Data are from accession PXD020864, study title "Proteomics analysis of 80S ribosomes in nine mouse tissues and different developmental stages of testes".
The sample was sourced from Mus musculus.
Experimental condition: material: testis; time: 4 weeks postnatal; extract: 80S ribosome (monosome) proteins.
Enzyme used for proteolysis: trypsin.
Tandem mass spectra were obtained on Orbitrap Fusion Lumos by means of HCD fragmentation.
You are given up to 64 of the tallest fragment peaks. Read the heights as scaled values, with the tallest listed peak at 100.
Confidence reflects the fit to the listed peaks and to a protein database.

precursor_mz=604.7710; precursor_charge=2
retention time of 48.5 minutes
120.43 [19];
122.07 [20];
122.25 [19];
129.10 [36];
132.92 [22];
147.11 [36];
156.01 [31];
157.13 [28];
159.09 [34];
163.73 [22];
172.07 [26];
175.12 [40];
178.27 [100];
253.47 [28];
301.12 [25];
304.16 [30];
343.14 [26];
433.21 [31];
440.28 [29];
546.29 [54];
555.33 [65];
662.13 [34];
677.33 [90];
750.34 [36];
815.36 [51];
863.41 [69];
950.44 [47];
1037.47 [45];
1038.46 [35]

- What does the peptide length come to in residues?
  Residues: 10.

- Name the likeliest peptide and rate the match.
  {"GNSSWMLEER": "high, 99%"}

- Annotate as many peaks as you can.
  175.12 y1, 304.16 y2, 433.21 y3, 546.29 y4, 677.33 y5, 863.41 y6, 950.44 y7, 1037.47 y8, 172.07 b2, 159.09 imm. W

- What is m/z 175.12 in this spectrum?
  m/z 175.12: y1, the last residue (R), charge 1+.

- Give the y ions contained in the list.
  y1, y2, y3, y4, y5, y6, y7 and y8.

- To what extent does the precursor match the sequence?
  Calculated m/z 604.7719 implies an error of -1.4 ppm.